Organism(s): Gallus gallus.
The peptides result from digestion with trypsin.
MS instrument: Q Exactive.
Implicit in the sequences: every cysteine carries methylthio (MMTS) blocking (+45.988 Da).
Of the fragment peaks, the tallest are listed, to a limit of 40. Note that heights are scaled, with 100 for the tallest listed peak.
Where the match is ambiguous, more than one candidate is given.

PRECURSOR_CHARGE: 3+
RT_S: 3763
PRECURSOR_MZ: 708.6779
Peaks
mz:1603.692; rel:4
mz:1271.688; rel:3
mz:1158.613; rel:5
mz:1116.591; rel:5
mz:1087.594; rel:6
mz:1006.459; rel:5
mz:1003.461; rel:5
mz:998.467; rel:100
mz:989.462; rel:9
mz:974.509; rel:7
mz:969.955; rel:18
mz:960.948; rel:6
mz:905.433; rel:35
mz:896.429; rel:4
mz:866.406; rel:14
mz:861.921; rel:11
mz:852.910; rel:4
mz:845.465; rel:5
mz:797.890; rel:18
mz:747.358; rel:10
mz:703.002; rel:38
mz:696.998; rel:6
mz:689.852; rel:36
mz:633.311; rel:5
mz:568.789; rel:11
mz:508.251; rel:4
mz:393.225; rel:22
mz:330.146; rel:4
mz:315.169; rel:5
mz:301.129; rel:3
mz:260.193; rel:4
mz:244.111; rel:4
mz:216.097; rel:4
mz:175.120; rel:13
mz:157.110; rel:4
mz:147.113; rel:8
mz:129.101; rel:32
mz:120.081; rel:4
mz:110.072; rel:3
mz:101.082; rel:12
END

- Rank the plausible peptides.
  {"KGESQTDIEITREEDFAR": "99%"}

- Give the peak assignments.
  - 120.08: F immonium
- 157.11: y1-H2O
- 175.12: y1
- 216.10: internal-SQ
- 315.17: b3
- 393.23: y3
- 508.25: y4
- 568.79: y9(2+)
- 633.31: y10(2+)
- 689.85: y11(2+)
- 703.00: parent-NH3(3+)
- 747.36: y12(2+)
- 797.89: y13(2+)
- 852.91: y14-H2O(2+)
- 861.92: y14(2+)
- 866.41: b15(2+)
- 896.43: y15-H2O(2+)
- 905.43: y15(2+)
- 960.95: y16-H2O(2+)
- 969.96: y16(2+)
- 989.46: y17-H2O(2+)
- 998.47: y17(2+)
- 1006.46: y8-NH3

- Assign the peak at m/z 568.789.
  The peak at m/z 568.789 belongs to y9(2+), i.e. the last 9 residues (ITREEDFAR), charge 2+.